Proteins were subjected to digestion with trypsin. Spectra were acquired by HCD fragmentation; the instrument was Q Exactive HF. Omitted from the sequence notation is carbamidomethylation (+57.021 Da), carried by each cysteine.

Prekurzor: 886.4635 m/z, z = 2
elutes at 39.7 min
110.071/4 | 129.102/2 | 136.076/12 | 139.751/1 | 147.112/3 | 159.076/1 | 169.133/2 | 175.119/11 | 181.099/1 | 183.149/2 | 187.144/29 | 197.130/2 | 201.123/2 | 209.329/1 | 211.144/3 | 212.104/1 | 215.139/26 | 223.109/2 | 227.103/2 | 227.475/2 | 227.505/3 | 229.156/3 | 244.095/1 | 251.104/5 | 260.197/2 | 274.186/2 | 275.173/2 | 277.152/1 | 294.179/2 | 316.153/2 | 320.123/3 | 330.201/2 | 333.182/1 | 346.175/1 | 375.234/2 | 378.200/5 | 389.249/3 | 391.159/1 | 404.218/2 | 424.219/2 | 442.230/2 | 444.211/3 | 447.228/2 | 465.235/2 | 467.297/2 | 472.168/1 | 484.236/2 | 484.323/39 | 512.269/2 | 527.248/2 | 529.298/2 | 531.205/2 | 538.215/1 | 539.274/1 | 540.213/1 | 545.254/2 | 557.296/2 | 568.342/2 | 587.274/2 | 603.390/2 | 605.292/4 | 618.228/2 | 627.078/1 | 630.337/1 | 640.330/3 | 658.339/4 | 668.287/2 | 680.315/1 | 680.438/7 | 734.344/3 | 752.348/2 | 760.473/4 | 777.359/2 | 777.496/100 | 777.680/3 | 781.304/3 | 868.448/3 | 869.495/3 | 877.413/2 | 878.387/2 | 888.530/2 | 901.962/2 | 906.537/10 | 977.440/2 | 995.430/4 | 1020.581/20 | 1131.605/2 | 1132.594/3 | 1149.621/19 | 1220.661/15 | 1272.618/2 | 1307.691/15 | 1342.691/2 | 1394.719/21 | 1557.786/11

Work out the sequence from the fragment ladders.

The 2+ precursor ion, m/z 886.4635, has neutral mass 1770.912 Da.

y series from the C-terminal end, starting value H2O + H+ (19.018):
y1 175.119: +156.101 = R
y2 274.186: +99.067 = V
y4 484.323: +210.137 = a gap that fits L/I + P (order open)
y6 680.438: +196.115 = a gap that fits P + V (order open)
y7 777.496: +97.058 = P
y8 906.537: +129.041 = E
y9 1020.581: +114.044 = N
y10 1149.621: +129.040 = E
y11 1220.661: +71.040 = A
y12 1307.691: +87.030 = S
y13 1394.719: +87.028 = S
y14 1557.786: +163.067 = Y
Subtract the last y ion from the whole peptide (MH+): 214.13 = a gap that fits L/I + T (order open)

b fragments, read from the N-terminus, starting with one proton (1.007):
b2 215.139: +214.132 = a gap that fits L/I + T (order open)
b3 378.200: +163.061 = Y
b4 465.235: +87.035 = S
b ion 752.348: +287.113 = a gap that fits T + W (order open)
b ion 995.430: +243.082 = a gap that fits D + Q, or E + N, or G + W (order open)

Sequence with mass gaps: <gap 214.132>YSSAENEP<gap 196.115><gap 210.137>VR.

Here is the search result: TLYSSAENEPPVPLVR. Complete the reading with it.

The gap of 214.132 is TL, calculated 214.132.
The gap of 196.115 is PV, calculated 196.121.
The gap of 210.137 is PL, calculated 210.137.
Whole peptide: calculated 1770.915 Da, measured 1770.912.

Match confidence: 0.99
Marked peaks: y(7) = 777.50 | y(4) = 484.32 | a(2) = 187.14 | b(2) = 215.14 | y(13) = 1394.72 | y(9) = 1020.58 | y(10) = 1149.62 | y(11) = 1220.66 | y(12) = 1307.69 | Imm-Y = 136.08 | y(14) = 1557.79 | y(1) = 175.12 | y(8) = 906.54 | y(6) = 680.44 | b(3) = 378.20 | YS internal = 251.10 | b(6)-18 = 605.29 | y(7)-17 = 760.47 | b(9) = 995.43 | y(10)-17 = 1132.59 | PL internal = 211.14 | PL-28 internal = 183.15 | b(4) = 465.24 | y(4)-17 = 467.30 | y(10)-18 = 1131.61 | y(8)-18 = 888.53 | y(2) = 274.19 | PPV internal = 294.18 | YS-28 internal = 223.11 | b(2)-18 = 197.13 | b(7) = 752.35 | EP internal = 227.10 | SA internal = 159.08 | LY internal = 277.15